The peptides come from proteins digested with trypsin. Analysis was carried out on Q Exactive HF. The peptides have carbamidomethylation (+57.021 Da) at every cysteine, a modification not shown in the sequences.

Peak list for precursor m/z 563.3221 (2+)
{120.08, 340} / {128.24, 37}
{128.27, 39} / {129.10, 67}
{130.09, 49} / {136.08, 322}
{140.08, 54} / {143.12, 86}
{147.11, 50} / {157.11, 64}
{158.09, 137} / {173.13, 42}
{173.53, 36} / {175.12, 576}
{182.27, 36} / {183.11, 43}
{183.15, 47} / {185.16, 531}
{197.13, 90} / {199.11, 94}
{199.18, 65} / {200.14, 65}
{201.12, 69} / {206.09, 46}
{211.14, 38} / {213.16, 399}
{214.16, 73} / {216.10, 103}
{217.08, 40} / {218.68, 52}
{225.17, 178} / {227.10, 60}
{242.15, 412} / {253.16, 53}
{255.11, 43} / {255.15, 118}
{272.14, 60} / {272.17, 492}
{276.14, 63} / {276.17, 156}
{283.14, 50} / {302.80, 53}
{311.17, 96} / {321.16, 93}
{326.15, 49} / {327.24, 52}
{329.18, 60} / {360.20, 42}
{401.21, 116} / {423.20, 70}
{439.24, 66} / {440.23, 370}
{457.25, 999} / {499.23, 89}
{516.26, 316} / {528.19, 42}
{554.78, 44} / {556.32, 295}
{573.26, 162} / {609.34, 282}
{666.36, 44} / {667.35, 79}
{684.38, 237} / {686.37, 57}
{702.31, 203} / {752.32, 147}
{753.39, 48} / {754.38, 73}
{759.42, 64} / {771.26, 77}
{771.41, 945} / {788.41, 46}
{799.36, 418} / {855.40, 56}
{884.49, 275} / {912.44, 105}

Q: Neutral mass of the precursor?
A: Multiplying (m/z − 1.00728) by 2 gives a neutral mass of 1124.630 Da.

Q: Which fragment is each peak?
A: y4 457.25; y7 771.41; y1 175.12; b3 242.15; y4-NH3 440.23; y5 556.32; y8 884.49; y6 684.38; y1-NH3 158.09; int(SQ) 216.10; int(LSQ-H2O) 311.17; int(VP) 197.13; y6-NH3 667.35; y7-NH3 754.38; a3 214.16; int(LS) 201.12; y1-H2O 157.11; int(LSQ) 329.18; y2-NH3 272.14; int(PAN) 283.14; y7-H2O 753.39; int(LS-H2O) 183.11; y3 360.20; int(LS-CO) 173.13

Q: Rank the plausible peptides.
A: AGILSQVPANR [99%]
Probable co-eluting peptide: IVLPEGDEPR [z=2] - b2 213.16; y2 272.17; y3 401.21; y5 573.26; y6 702.31; y7 799.36; y8 912.44